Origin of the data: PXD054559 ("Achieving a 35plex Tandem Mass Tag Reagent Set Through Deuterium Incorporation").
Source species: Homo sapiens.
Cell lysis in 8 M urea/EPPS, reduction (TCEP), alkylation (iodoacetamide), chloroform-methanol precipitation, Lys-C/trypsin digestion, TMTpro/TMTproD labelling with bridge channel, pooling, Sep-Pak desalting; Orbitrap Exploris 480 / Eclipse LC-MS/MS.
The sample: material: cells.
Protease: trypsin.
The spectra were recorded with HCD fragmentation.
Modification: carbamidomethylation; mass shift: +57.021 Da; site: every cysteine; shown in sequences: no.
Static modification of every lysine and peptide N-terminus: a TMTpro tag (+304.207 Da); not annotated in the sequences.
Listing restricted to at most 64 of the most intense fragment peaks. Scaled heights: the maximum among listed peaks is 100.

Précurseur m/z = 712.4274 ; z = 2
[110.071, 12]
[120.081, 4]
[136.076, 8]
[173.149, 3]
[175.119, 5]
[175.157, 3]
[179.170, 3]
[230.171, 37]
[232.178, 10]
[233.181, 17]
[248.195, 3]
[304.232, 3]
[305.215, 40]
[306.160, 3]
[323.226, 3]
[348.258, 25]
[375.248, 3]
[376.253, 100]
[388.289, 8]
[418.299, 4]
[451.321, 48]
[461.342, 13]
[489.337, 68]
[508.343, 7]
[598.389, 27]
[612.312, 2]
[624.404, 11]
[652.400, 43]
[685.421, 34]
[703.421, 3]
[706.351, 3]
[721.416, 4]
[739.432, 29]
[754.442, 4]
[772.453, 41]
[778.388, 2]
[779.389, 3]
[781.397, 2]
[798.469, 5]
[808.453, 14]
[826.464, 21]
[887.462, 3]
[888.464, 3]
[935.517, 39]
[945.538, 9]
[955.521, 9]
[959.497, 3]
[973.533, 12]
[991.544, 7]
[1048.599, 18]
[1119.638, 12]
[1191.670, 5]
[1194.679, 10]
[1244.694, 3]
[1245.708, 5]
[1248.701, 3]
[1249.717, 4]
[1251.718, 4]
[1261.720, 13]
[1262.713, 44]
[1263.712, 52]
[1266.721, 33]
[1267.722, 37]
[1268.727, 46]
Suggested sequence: AIYSSFK (confidence 99%)
Calculated mass: 1422.8368 Da
Share of listed intensity explained: 60%
Bond coverage: 6 of 6
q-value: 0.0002
What each peak is:
* 120.081 = imm. F
* 136.076 = imm. Y
* 305.215 = tag ion
* 348.258 = a1
* 376.253 = b1
* 451.321 = y1
* 461.342 = a2
* 489.337 = b2
* 598.389 = y2
* 624.404 = a3
* 652.400 = b3
* 685.421 = y3
* 703.421 = parent-H2O++
* 721.416 = b4-H2O
* 739.432 = b4
* 754.442 = y4-H2O
* 772.453 = y4
* 798.469 = a5
* 808.453 = b5-H2O
* 826.464 = b5
* 935.517 = y5
* 945.538 = a6
* 955.521 = b6-H2O
* 973.533 = b6
* 1048.599 = y6